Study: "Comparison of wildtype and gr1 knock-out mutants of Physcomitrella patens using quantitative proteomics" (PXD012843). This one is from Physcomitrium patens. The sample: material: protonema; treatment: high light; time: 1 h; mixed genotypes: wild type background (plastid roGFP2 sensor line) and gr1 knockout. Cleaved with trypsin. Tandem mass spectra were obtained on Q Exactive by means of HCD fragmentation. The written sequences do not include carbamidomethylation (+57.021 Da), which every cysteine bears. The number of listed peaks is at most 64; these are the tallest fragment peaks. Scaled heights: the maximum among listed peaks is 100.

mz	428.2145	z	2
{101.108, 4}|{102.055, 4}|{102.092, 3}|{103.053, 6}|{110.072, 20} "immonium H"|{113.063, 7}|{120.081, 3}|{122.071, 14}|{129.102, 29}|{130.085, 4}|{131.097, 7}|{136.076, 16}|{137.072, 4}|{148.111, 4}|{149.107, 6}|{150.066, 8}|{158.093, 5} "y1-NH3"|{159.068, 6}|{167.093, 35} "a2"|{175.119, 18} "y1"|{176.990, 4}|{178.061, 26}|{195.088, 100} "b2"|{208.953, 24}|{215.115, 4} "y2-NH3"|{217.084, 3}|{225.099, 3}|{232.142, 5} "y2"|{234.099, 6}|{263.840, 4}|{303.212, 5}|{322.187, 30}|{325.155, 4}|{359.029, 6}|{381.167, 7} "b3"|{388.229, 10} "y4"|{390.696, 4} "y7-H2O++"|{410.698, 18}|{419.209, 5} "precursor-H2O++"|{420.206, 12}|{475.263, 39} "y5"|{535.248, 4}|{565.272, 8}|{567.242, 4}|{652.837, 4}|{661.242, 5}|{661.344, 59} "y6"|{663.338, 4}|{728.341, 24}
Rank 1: GHWSGVGR (prob. 99%)
Modified residues: none
Formula: C37H54N14O10
Precursor error: -0.3 ppm
Matched intensity: 49%
Bond coverage: 5 of 7
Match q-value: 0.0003
Precursor neutral mass: 854.414 Da
Residues the ladder does not order: G1-H2, G5-V6